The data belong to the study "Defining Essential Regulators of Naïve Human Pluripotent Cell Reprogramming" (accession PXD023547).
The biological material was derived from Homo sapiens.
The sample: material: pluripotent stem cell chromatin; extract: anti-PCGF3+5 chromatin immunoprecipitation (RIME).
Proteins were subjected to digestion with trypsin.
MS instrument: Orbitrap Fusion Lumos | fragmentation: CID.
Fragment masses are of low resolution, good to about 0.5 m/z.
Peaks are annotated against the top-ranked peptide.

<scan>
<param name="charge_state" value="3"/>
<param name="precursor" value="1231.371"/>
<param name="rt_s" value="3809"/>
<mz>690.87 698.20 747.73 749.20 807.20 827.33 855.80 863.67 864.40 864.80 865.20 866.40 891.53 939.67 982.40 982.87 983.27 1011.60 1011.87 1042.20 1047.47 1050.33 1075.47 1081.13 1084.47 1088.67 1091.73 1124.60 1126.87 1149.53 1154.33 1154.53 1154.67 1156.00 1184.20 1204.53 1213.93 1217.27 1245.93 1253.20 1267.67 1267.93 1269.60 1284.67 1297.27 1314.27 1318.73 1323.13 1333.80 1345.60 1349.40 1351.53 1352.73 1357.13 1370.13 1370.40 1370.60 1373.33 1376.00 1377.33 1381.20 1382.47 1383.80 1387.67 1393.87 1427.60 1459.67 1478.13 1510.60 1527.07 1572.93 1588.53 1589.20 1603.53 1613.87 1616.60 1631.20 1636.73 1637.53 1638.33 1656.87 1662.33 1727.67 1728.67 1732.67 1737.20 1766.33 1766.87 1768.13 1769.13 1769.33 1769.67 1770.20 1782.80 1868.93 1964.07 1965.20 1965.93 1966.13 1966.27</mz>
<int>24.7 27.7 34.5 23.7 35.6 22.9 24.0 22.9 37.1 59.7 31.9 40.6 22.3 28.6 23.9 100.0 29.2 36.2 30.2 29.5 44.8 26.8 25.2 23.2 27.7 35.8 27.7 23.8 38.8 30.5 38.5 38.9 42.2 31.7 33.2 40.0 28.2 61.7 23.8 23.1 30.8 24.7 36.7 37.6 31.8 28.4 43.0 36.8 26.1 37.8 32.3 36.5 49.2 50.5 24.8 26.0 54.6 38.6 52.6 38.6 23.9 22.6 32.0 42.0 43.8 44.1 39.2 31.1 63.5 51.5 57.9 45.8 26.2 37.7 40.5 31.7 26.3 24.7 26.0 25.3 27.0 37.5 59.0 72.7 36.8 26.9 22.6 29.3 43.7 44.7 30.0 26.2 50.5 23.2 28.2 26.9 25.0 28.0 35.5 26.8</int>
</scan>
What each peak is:
1154.67: y5
1267.67: y6 +L
690.87: y7²⁺ +L
827.33: y10²⁺ +SAN
891.53: y11²⁺ +Q
983.27: y13²⁺ +PS
1314.27: y16²⁺ +K(+304.21)DD
807.20: b9²⁺
1269.60: b18²⁺
1370.13: b20²⁺ +AE
Peptide call: (+304.21)-N(+0.98)GFIQSLK(+304.21)DDPSQSANLLAEAK(+304.21)K(+304.21)
P(correct): 0.85
Also possible: (+304.21)-NGFIQ(+0.98)SLK(+304.21)DDPSQSANLLAEAK(+304.21)K(+304.21) 0.05
PTMs: a TMTpro tag on the N-terminus, deamidation on N1, a TMTpro tag on K8, a TMTpro tag on K22 and a TMTpro tag on K23
Formula: C139[13C]28H275N33[15N]8O50
Calculated monoisotopic mass: 3691.0939 Da
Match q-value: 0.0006
Source protein: Immunoglobulin G-binding protein A (spa, P38507)
Protein's organism: Staphylococcus aureus
Precursor neutral mass: 3691.091 Da
Residues the ladder does not order: N1-L7, K8-D9, P11-S12, S14-N16, A19-E20, A21-K23